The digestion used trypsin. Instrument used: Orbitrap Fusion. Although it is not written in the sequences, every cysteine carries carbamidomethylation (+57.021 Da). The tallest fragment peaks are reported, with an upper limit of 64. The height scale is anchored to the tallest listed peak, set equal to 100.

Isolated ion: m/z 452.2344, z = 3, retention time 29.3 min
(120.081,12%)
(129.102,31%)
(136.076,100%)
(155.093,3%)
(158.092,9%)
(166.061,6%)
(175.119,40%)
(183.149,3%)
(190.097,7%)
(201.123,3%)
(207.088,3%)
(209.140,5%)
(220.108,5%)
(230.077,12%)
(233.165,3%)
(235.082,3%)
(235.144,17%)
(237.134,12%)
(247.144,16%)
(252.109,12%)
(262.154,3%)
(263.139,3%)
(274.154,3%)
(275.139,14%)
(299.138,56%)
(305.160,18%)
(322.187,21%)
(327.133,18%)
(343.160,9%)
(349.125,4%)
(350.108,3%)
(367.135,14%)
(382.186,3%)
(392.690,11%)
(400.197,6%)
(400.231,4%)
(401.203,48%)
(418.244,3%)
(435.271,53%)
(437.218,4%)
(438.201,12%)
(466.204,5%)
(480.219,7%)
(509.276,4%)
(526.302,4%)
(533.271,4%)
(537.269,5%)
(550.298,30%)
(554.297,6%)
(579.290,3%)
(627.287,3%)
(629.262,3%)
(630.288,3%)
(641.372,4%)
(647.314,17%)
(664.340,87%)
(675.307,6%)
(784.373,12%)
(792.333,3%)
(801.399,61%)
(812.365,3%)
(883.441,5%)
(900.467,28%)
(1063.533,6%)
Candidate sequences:
- KYYVHNDIFR: 99%
Mods: none
Theoretical neutral mass: 1353.6830 Da
Error: -1.2 ppm
Intensity explained: 86%
Cleavages seen: 8 of 9
Measured neutral mass: 1353.681 Da
Explained peaks:
m/z 120.081: F immonium
m/z 136.076: Y immonium
m/z 158.092: y1-NH3
m/z 175.119: y1
m/z 209.140: int(VH-CO)
m/z 230.077: int(ND)
m/z 235.144: int(YV-CO)
m/z 237.134: int(VH)
m/z 252.109: int(HN)
m/z 263.139: int(YV)
m/z 274.154: b2-H2O
m/z 275.139: b2-NH3
m/z 299.138: int(YY-CO)
m/z 305.160: y2-NH3
m/z 322.187: y2
m/z 327.133: int(YY)
m/z 343.160: int(NDI)
m/z 367.135: int(HND)
m/z 392.690: y6-NH3++
m/z 400.197: int(YVH)
m/z 401.203: y6++
m/z 418.244: y3-NH3
m/z 435.271: y3
m/z 437.218: b3-H2O
m/z 438.201: b3-NH3
m/z 466.204: int(VHND)
m/z 480.219: int(HNDI)
m/z 526.302: a4
m/z 533.271: y4-NH3
m/z 537.269: b4-NH3
m/z 550.298: y4
m/z 554.297: b4
m/z 647.314: y5-NH3
m/z 664.340: y5
m/z 784.373: y6-NH3
m/z 801.399: y6
m/z 883.441: y7-NH3
m/z 900.467: y7
m/z 1063.533: y8